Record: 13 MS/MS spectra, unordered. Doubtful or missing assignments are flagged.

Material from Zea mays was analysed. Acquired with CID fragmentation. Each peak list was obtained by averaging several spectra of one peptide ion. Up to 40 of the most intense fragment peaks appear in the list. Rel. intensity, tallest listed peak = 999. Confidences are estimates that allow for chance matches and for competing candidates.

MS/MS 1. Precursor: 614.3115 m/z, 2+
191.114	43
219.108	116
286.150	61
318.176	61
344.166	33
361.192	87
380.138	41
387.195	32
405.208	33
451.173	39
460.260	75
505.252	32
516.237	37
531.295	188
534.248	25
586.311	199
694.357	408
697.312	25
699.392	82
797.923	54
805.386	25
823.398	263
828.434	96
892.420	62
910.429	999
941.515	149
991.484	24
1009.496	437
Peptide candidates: {"AFVSEYAVWR": "very strong, 99%"}
Modified residues: none
Bonds covered: 7 of 9
Stretches of unproven order: A1-F2, W9-R10
Explained peaks: y(2) at 361.192 | y(3) at 460.260 | y(4) at 531.295 | y(5) at 694.357 | y(6) at 823.398 | y(7) at 910.429 | y(8) at 1009.496 | y(8)^2 at 505.252 | b(2) at 219.108 | b(3) at 318.176 | b(4) at 405.208 | b(5) at 534.248 | b(6) at 697.312 | y(2)-NH3 at 344.166 | y(6)-H2O at 805.386 | y(7)-H2O at 892.420 | y(8)-H2O at 991.484 | b(4)-H2O at 387.195 | b(5)-H2O at 516.237 | a(2) at 191.114 | internal VW at 286.150 | internal SEY at 380.138 | internal SEYA at 451.173

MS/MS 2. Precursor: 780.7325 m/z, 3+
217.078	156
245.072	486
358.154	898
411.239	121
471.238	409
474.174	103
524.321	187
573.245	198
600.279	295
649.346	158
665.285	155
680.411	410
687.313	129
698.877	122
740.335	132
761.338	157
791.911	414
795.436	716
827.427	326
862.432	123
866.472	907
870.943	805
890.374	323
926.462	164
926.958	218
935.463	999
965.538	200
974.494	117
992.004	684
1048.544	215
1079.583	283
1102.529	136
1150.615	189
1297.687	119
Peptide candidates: {"DELLESAGEVFANVAN[+0.9840]GVLHVR": "very strong, 99%"}
Modified residues: deamidation on N16
Bonds covered: 16 of 21
Stretches of unproven order: D1-E2, G8-E9, G17-V18, H20-R22
Explained peaks: y(3) at 411.239 | y(4) at 524.321 | y(6) at 680.411 | y(7) at 795.436 | y(8) at 866.472 | y(9) at 965.538 | y(10) at 1079.583 | y(11) at 1150.615 | y(12) at 1297.687 | y(12)^2 at 649.346 | y(13)^2 at 698.877 | y(15)^2 at 791.911 | y(16)^2 at 827.427 | y(17)^2 at 870.943 | y(18)^2 at 935.463 | y(19)^2 at 992.004 | y(20)^2 at 1048.544 | b(2) at 245.072 | b(3) at 358.154 | b(4) at 471.238 | b(5) at 600.279 | b(6) at 687.313 | y(17)-NH3^2 at 862.432 | y(18)-H2O^2 at 926.462 | y(18)-NH3^2 at 926.958 | b(7)-H2O at 740.335 | a(2) at 217.078

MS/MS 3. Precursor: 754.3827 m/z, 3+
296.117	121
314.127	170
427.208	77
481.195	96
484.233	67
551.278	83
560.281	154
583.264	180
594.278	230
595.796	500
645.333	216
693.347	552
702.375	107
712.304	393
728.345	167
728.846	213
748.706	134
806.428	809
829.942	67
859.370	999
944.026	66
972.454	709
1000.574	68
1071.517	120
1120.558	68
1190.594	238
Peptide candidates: {"DDHLLVLPTDAVLFEDSSFK": "very strong, 99%"}
Modified residues: none
Bonds covered: 10 of 19
Stretches of unproven order: D1-L4, P8-D10, D16-K20
Explained peaks: y(5) at 583.264 | y(6) at 712.304 | y(7) at 859.370 | y(8) at 972.454 | y(9) at 1071.517 | y(13)^2 at 728.345 | b(4) at 481.195 | b(5) at 594.278 | b(6) at 693.347 | b(7) at 806.428 | b(10)^2 at 560.281 | b(11) at 1190.594 | b(11)^2 at 595.796 | b(12)^2 at 645.333 | b(10)-H2O^2 at 551.278 | precursor-NH3^3 at 748.706 | internal PTD-H2O at 296.117 | internal PTD at 314.127 | internal LPTD at 427.208 | internal PTDAV at 484.233 | y(13)^2+i at 728.846

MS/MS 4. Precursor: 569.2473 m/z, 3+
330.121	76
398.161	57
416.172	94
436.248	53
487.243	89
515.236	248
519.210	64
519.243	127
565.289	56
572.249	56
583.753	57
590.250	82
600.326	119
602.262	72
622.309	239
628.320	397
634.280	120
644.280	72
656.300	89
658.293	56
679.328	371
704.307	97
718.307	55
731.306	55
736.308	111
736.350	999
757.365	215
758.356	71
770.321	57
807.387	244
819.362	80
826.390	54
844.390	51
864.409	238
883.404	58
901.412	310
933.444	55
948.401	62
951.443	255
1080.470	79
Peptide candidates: {"AYGM[+15.9949]TAFEYHGTDAR": "strong, 90%"}
Modified residues: oxidation on M4
Bonds covered: 7 of 14
Stretches of unproven order: A1-Y2, G3-M4, A6-F7, G11-R15
Explained peaks: y(5) at 519.243 | y(6) at 656.300 | y(7) at 819.362 | y(8) at 948.401 | y(10)^2 at 583.753 | y(11)^2 at 634.280 | y(13)^2 at 736.308 | y(13)-CH4SO^2 at 704.307

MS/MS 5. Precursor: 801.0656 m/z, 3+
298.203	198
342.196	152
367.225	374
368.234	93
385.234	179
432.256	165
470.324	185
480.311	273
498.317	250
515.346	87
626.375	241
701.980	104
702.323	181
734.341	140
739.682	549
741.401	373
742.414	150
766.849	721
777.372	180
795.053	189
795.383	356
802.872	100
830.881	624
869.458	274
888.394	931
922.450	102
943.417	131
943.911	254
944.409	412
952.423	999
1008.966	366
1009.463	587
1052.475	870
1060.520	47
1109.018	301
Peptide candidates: {"ALLSLQDGAPDNFHFVEN[+0.9840]WVK": "strong, 85%", "ALLSLQDGAPDN[+0.9840]FHFVENWVK": "very weak, 5%"}
Modified residues: deamidation on N18
Bonds covered: 10 of 20
Stretches of unproven order: G8-A9, P10-H14, F15-N18, W19-K21
Explained peaks, assuming the first: y(3) at 432.256 | y(7) at 922.450 | y(12)^2 at 766.849 | y(14)^2 at 830.881 | y(15)^2 at 888.394 | y(16)^2 at 952.423 | y(17)^2 at 1008.966 | y(18)^2 at 1052.475 | y(18)^3 at 701.980 | y(19)^2 at 1109.018 | y(19)^3 at 739.682 | y(20)^3 at 777.372 | b(3) at 298.203 | b(4) at 385.234 | b(5) at 498.317 | b(6) at 626.375 | b(7) at 741.401 | b(9) at 869.458 | y(16)-H2O^2 at 943.417 | y(16)-NH3^2 at 943.911 | b(4)-H2O at 367.225 | b(5)-H2O at 480.311 | a(5) at 470.324 | precursor-H2O^3 at 795.053 | precursor-NH3^3 at 795.383 | b(4)-H2O+i at 368.234 | y(18)^3+i at 702.323 | b(7)+i at 742.414 | y(16)-NH3^2+i at 944.409 | y(17)^2+i at 1009.463

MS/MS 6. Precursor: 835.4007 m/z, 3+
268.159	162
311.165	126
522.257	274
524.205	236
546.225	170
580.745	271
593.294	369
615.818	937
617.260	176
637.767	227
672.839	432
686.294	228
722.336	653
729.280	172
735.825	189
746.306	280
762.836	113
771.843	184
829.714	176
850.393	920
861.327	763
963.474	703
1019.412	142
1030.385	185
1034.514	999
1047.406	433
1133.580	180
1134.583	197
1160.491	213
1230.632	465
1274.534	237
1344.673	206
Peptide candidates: {"C[+57.0215]AVNTAEDWLNPVAIQEAFEAR": "very strong, 99%"}
Modified residues: carbamidomethylation on C1
Bonds covered: 14 of 21
Stretches of unproven order: C1-T5, F19-R22
Explained peaks: y(4) at 522.257 | y(5) at 593.294 | y(6) at 722.336 | y(7) at 850.393 | y(8) at 963.474 | y(9) at 1034.514 | y(10) at 1133.580 | y(11) at 1230.632 | y(11)^2 at 615.818 | y(12) at 1344.673 | y(12)^2 at 672.839 | b(5) at 546.225 | b(6) at 617.260 | b(7) at 746.306 | b(8) at 861.327 | b(9) at 1047.406 | b(10) at 1160.491 | b(11) at 1274.534 | b(7)-NH3 at 729.280 | b(9)-NH3 at 1030.385 | a(9) at 1019.412 | precursor-NH3^3 at 829.714 | internal PVA at 268.159 | internal NPV at 311.165 | y(10)+i at 1134.583

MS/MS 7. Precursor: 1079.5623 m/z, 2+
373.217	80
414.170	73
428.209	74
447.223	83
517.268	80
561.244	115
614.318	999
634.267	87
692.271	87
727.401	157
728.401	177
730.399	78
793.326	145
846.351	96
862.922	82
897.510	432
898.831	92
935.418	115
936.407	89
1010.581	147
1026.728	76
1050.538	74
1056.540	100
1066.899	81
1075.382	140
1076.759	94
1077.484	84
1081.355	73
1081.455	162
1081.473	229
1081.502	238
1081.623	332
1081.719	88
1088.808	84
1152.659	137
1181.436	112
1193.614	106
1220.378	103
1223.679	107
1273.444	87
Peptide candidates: {"ASSSIDMTAAAAALGLLPGSPTR": "very strong, 99%"}
Modified residues: none
Bonds covered: 12 of 22
Stretches of unproven order: A1-D6, G15-L16, G19-S20, P21-R23
Explained peaks: y(3) at 373.217 | y(5) at 517.268 | y(6) at 614.318 | y(7) at 727.401 | y(9) at 897.510 | y(10) at 1010.581 | y(11) at 1081.623 | y(12) at 1152.659 | y(13) at 1223.679 | b(6) at 561.244 | b(7) at 692.271 | b(8) at 793.326 | b(10) at 935.418 | b(12) at 1077.484 | b(5)-H2O at 428.209 | b(9)-H2O at 846.351 | b(10)+i at 936.407

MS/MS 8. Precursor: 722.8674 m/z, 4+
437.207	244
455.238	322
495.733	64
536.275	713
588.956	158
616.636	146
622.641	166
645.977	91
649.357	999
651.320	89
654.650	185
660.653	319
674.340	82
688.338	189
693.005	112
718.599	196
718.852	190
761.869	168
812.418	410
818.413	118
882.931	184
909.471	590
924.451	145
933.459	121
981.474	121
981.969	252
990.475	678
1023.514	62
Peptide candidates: {"ADRPIQIGSHYHFIETNPYLVFDR": "strong, 90%"}
Modified residues: none
Bonds covered: 10 of 23
Stretches of unproven order: A1-H12, F22-R24
Explained peaks: y(3) at 437.207 | y(4) at 536.275 | y(5) at 649.357 | y(6) at 812.418 | y(7) at 909.471 | y(7)^2 at 455.238 | y(8) at 1023.514 | b(12)^2 at 688.338 | b(13)^2 at 761.869 | b(14)^2 at 818.413 | b(15)^2 at 882.931 | b(15)^3 at 588.956 | b(16)^2 at 933.459 | b(16)^3 at 622.641 | b(17)^2 at 990.475 | b(17)^3 at 660.653 | b(18)^3 at 693.005 | b(16)-H2O^2 at 924.451 | b(17)-H2O^2 at 981.474 | b(17)-NH3^2 at 981.969 | precursor-NH3^4 at 718.599 | precursor-NH3^4+i at 718.852

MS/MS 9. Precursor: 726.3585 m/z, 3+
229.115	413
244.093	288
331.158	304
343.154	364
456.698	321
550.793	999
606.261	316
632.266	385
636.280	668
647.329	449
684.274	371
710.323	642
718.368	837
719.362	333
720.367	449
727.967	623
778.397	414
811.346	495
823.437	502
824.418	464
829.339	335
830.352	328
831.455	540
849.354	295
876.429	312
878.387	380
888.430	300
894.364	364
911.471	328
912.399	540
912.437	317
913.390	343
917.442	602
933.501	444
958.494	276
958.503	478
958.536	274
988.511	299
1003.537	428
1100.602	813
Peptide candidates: {"DLDPESATTFPATLAELTER": "strong, 90%"}
Modified residues: none
Bonds covered: 8 of 19
Stretches of unproven order: D1-L2, P4-T8, T9-F10, A12-T13, E16-R20
Explained peaks: y(5) at 647.329 | y(6) at 718.368 | y(7) at 831.455 | y(9) at 1003.537 | y(10) at 1100.602 | y(10)^2 at 550.793 | y(17)^2 at 917.442 | b(2) at 229.115 | b(8) at 829.339 | b(8)-H2O at 811.346 | b(9)-H2O at 912.399 | precursor-H2O^3 at 720.367 | y(6)+i at 719.362 | b(8)+i at 830.352 | b(9)-H2O+i at 913.390

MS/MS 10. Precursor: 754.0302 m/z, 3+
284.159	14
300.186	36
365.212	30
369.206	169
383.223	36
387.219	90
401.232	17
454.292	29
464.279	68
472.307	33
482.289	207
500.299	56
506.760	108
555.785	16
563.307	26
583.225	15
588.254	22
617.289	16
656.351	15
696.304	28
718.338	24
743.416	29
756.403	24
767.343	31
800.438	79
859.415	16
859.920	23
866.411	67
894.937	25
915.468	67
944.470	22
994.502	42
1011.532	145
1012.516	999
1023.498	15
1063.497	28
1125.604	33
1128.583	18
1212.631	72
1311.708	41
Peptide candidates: {"ASSQDVPNDLAVVSVDQC[+57.0215]VEK": "weak, 60%"}
Explained peaks: y(9) at 1063.497 | y(11)^2 at 617.289 | b(6) at 588.254 | y(7)-H2O at 859.415

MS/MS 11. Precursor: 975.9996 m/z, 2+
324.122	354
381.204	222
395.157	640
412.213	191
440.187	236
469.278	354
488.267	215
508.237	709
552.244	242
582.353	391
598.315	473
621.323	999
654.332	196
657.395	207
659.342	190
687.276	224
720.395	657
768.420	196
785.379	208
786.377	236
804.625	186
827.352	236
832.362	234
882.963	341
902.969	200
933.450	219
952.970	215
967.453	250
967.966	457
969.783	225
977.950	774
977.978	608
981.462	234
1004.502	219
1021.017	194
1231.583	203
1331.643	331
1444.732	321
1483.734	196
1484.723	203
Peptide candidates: {"DAHAILVNSFDAVEPGPAK": "very strong, 99%"}
Modified residues: none
Bonds covered: 10 of 18
Stretches of unproven order: D1-A2, N8-D11, A12-V13, P15-A18
Explained peaks: y(5) at 469.278 | y(6) at 598.315 | y(8) at 768.420 | y(12) at 1231.583 | y(17)^2 at 882.963 | b(3) at 324.122 | b(4) at 395.157 | b(5) at 508.237 | b(6) at 621.323 | b(7) at 720.395 | b(18)^2 at 902.969 | precursor-NH3^2 at 967.453 | precursor-NH3^2+i at 967.966

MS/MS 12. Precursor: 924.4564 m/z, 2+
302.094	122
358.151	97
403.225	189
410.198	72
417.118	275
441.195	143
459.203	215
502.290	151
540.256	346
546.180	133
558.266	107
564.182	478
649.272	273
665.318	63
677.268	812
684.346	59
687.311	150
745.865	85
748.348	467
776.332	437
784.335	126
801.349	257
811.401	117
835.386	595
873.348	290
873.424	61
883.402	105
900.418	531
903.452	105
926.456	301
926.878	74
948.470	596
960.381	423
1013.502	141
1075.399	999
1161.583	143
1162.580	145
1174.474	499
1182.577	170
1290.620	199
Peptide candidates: {"DLETVENVLSN[+0.9840]MVDIR": "very strong, 99%"}
Modified residues: deamidation on N11
Bonds covered: 10 of 15
Stretches of unproven order: D1-E3, N11-M12, D14-R16
Explained peaks: y(3) at 403.225 | y(4) at 502.290 | y(6) at 748.348 | y(7) at 835.386 | y(8) at 948.470 | y(10) at 1161.583 | y(11) at 1290.620 | y(13)^2 at 745.865 | b(3) at 358.151 | b(4) at 459.203 | b(5) at 558.266 | b(6) at 687.311 | b(7) at 801.349 | b(8) at 900.418 | b(9) at 1013.502 | b(4)-H2O at 441.195 | b(5)-H2O at 540.256 | b(7)-NH3 at 784.335 | b(8)-NH3 at 883.402 | y(10)+i at 1162.580

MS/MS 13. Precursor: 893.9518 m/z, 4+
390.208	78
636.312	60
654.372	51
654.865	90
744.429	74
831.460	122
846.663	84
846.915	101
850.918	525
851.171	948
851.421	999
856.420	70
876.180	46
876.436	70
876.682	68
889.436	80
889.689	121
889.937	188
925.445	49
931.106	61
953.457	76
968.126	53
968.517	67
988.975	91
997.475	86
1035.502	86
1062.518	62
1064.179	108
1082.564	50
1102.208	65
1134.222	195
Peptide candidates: {"ATPISLAQHTYWNLAGHAC[+57.0215]GDILNHSLQIWGK": "strong, 90%"}
Modified residues: carbamidomethylation on C19
Bonds covered: 15 of 31
Stretches of unproven order: P3-I4, S5-L6, H9-L14, G16-H17, A18-D21, L27-I29, W30-K32
Explained peaks: y(3) at 390.208 | y(6) at 744.429 | y(7) at 831.460 | y(8) at 968.517 | y(9) at 1082.564 | y(11)^2 at 654.865 | y(15)^2 at 856.420 | y(17)^2 at 953.457 | y(18)^2 at 988.975 | y(24)^3 at 931.106 | y(26)^3 at 997.475 | y(28)^3 at 1064.179 | y(30)^3 at 1134.222 | y(30)^4 at 850.918 | y(31)^4 at 876.180 | b(7) at 654.372 | precursor-H2O^4 at 889.436 | precursor-NH3^4 at 889.689 | y(30)^4+i at 851.171 | y(30)^4+2i at 851.421 | y(31)^4+i at 876.436 | y(31)^4+2i at 876.682 | precursor-NH3^4+i at 889.937